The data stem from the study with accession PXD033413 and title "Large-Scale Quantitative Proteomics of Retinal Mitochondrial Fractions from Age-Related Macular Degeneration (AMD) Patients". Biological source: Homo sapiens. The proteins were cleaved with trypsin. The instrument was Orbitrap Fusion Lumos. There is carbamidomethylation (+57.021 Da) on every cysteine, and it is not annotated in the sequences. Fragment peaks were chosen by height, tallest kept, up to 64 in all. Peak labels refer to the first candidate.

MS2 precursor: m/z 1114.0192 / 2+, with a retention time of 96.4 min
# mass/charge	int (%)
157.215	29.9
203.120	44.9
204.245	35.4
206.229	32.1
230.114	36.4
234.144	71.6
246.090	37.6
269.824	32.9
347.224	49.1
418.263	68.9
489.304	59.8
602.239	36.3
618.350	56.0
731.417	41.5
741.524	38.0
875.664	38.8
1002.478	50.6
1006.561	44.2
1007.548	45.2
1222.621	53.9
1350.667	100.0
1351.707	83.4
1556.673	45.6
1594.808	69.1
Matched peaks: 234.144 (y2), 347.224 (y3), 418.263 (y4), 489.304 (y5), 618.350 (y6), 731.417 (y7), 1006.561 (y9), 1222.621 (y11), 1350.667 (y13), 203.120 (a2), 230.114 (internal GAT), 246.090 (internal NM)
Suggested sequence: MVSANMDQGATDFQIEAAISK [probable]
Backbone bonds with an ion: 9 of 20
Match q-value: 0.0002
Cleavage: one end was not made by the enzyme
Order not shown by the fragments: M1-Q8, G9-A10, T11-D12, F13-Q14, S20-K21